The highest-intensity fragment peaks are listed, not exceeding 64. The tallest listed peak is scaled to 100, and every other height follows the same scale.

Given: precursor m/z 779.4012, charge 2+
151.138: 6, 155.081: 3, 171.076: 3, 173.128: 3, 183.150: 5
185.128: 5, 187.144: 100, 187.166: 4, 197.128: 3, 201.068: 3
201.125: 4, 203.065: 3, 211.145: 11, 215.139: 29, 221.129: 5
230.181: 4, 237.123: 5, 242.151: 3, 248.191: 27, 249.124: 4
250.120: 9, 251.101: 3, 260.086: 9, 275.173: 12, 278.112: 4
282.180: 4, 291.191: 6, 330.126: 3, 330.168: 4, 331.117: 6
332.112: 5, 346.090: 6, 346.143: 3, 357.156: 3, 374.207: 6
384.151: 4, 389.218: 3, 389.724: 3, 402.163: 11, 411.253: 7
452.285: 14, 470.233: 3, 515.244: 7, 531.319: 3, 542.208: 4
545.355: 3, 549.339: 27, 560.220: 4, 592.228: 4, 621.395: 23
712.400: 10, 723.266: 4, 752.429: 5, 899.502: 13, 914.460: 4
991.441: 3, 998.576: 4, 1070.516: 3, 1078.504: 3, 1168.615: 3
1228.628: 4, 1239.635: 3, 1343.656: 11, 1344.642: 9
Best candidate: TLDDDVFMPLYPK[Label:2H(4)], probability 90%
PTMs: a SILAC label on K13; Molecular formula: C72H104[2H]4N14O22S; Error: +9.2 ppm; Explained intensity: 54%; Bond coverage: 9 of 12; Protein match: PAX3- and PAX7-binding protein 1 (PAXBP1, Q9Y5B6); Measured neutral mass: 1556.788 Da
Annotation: 151.138 (y1+); 183.150 (internal PL-CO); 187.144 (a2+); 197.128 (b2-H2O+); 211.145 (internal PL); 215.139 (b2+); 230.181 (y2-H2O+); 248.191 (y2+); 330.168 (b3+); 346.090 (internal DDD); 374.207 (internal PLY); 411.253 (y3+); 542.208 (b5-H2O+); 560.220 (b5+); 621.395 (y5+); 752.429 (y6+); 899.502 (y7+); 998.576 (y8+); 1228.628 (y10+); 1343.656 (y11+)

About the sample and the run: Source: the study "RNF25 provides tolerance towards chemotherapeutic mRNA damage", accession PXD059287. Sample origin: Homo sapiens. The study asks how cells tolerate RNA damage caused by the chemotherapeutic nucleoside analogue azacytidine, and identifies RNF25 as a resistance factor and GCN1/GCN2 as mediators of the integrated stress response. Triple-SILAC-labelled HAP1 cells of different genotypes (control AAVS, RNF25, GCN1 or GCN2 knockout) were treated with cytidine or azacytidine for 4 hours. Labels were pooled, and ubiquitylome (diGly) and phosphoproteome enrichments were analysed. The protease here was trypsin. Data were collected with HCD fragmentation on Q Exactive Plus.